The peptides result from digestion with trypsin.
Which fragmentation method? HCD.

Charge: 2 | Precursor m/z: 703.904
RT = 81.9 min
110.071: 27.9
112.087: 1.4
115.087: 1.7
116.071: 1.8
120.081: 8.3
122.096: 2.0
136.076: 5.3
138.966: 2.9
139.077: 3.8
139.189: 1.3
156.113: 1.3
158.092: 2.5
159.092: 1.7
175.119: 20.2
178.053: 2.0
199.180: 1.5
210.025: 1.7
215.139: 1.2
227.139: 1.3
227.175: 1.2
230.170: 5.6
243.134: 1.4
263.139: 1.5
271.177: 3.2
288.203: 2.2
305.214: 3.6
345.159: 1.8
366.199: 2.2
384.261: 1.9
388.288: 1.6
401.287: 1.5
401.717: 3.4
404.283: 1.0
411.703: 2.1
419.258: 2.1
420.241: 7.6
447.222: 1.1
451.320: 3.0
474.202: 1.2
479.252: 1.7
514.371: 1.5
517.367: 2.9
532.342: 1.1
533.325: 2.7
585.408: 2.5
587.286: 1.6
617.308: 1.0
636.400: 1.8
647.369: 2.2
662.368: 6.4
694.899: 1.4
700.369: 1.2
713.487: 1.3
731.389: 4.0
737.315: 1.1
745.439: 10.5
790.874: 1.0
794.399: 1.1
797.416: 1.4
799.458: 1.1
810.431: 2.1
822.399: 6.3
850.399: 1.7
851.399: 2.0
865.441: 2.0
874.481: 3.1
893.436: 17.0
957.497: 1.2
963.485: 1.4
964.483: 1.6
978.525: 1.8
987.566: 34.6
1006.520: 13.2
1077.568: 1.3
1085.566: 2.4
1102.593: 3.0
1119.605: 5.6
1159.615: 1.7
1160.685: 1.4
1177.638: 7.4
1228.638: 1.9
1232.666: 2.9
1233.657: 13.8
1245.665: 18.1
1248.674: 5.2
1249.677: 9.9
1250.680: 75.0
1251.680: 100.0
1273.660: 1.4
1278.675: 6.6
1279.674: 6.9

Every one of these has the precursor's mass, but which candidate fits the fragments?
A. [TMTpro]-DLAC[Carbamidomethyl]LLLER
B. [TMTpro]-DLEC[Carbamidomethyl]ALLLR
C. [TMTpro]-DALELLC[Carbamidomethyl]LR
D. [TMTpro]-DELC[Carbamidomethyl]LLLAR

B ([TMTpro]-DLEC[Carbamidomethyl]ALLLR). b and y ions that find a matching peak: 6 for A, 15 for B, 6 for C and 8 for D.

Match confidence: 99%
Peak annotations:
- imm R-NH3, 112.09
- y1-NH3, 158.09
- y1, 175.12
- y2-NH3, 271.18
- y2, 288.20
- cleaved tag, 305.21
- int. C[Carbamidomethyl]AL, 345.16
- y3-NH3, 384.26
- y3, 401.29
- b1, 420.24
- int. LEC[Carbamidomethyl]A, 474.20
- y4, 514.37
- b2, 533.33
- y5, 585.41
- b3, 662.37
- precursor-H2O++, 694.90
- y6, 745.44
- a4, 794.40
- b4, 822.40
- a5, 865.44
- y7, 874.48
- b5, 893.44
- a6, 978.53
- y8, 987.57
- b6, 1006.52
- b7, 1119.61